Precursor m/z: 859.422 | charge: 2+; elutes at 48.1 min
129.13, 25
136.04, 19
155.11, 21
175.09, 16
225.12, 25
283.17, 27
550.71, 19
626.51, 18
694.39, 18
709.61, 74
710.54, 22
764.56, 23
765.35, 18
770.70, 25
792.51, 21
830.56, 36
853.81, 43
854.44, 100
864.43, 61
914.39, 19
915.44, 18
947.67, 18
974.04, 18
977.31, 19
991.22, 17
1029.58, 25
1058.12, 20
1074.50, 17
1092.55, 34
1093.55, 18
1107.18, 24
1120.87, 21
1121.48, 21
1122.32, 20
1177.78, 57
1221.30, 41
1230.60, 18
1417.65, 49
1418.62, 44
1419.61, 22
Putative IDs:
1. ATQPEVDLPQSSGNFK: 90%
Molecular formula: C74H116N20O27
Monoisotopic mass: 1716.8319 Da
From protein: Sharpin (Sharpin, Q91WA6)
Location: 153-168
Protein's organism: Mus musculus
Ion assignments:
* 864.43 = y8
* 977.31 = y9
* 1092.55 = y10
* 1417.65 = y13
* 709.61 = y13(2+)
* 626.51 = b6
* 854.44 = b8
* 129.13 = y1-18
* 1074.50 = y10-18
* 764.56 = y14-18(2+)
* 155.11 = b2-18
* 283.17 = b3-18
* 1093.55 = y10+i
* 1418.62 = y13+i

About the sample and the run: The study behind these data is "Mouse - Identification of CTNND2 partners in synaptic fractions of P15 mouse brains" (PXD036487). Sample from Mus musculus. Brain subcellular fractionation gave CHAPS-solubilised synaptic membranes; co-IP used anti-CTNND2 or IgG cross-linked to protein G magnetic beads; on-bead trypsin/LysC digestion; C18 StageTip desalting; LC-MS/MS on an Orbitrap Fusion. Conditions of this sample: strain: Swiss; material: brain synaptic membrane fraction; time: postnatal day 15. Cleavage enzyme: trypsin. Spectra were recorded on Orbitrap Fusion using HCD fragmentation. Low-resolution MS/MS; allow 0.5 m/z on fragment masses.